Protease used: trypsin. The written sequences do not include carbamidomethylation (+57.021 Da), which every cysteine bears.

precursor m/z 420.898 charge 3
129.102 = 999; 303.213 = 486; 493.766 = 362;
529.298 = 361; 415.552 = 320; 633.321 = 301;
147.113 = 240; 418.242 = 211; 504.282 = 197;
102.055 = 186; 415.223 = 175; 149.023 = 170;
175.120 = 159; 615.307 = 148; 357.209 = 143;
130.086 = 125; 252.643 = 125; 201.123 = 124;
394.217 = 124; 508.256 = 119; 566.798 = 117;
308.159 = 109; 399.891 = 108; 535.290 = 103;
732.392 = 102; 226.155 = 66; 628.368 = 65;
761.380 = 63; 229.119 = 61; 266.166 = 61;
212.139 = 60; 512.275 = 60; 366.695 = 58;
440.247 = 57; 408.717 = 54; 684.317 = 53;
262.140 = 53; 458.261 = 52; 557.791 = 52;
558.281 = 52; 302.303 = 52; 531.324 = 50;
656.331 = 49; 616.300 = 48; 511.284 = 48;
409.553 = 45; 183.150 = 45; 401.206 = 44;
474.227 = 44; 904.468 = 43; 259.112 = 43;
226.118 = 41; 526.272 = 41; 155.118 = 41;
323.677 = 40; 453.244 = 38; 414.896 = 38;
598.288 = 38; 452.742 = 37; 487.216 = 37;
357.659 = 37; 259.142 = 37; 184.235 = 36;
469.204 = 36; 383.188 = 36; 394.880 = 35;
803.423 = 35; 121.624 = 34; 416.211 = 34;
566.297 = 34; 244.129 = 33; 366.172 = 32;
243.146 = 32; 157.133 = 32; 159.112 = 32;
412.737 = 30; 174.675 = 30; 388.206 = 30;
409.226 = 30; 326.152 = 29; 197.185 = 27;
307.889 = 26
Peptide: KVETAVENKDK
Confidence in the match: very high, 99%
Calculated monoisotopic mass: 1259.6721 Da; Stretches of unproven order: V2-E3, N8-K9
Interpreted peaks:
- 102.06: E immonium
- 129.10: y1-H2O
- 130.09: y1-NH3
- 147.11: y1
- 244.13: y2-H2O
- 252.64: y4(2+)
- 262.14: y2
- 308.16: y5-H2O(2+)
- 357.21: b3
- 366.70: y6(2+)
- 401.21: internal VETA
- 414.90: parent-H2O(3+)
- 415.22: parent-NH3(3+)
- 440.25: b4-H2O
- 452.74: y8(2+)
- 453.24: y8(2+) isotope
- 458.26: b4
- 487.22: internal ENKD
- 504.28: y4
- 508.26: y9-H2O(2+)
- 511.28: b5-H2O
- 512.28: b5-NH3
- 529.30: b5
- 557.79: b10(2+)
- 558.28: y10-NH3(2+)
- 566.80: y10(2+)
- 615.31: y5-H2O
- 616.30: y5-NH3
- 628.37: b6
- 633.32: y5
- 732.39: y6
- 803.42: y7
- 904.47: y8